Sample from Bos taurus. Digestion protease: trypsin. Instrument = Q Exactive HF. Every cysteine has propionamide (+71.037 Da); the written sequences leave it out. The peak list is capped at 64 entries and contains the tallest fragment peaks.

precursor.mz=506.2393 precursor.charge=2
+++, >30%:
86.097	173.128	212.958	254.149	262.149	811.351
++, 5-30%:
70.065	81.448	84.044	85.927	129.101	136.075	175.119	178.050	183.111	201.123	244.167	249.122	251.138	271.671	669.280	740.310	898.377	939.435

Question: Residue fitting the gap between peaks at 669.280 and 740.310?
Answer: Here the gap is 71.030, a match for alanine (A) with its residue mass of 71.037.

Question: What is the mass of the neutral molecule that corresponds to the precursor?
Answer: Taking the proton mass 1.00728 off the m/z and then multiplying by 2 gives 1010.464 Da.

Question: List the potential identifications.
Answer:
  LSAAYEDSR (99%)

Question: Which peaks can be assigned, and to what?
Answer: 175.119 y1; 262.149 y2; 669.280 y5; 740.310 y6; 811.351 y7; 898.377 y8; 201.123 b2; 183.111 b2-H2O; 254.149 b3-H2O; 173.128 a2; 244.167 a3; 84.044 imm. E-H2O; 86.097 imm. L/I; 136.075 imm. Y

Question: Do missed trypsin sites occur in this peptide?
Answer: Zero.

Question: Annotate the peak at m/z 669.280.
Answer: At m/z 669.280 the ion is y5, which denotes the last 5 residues (YEDSR), charge 1+.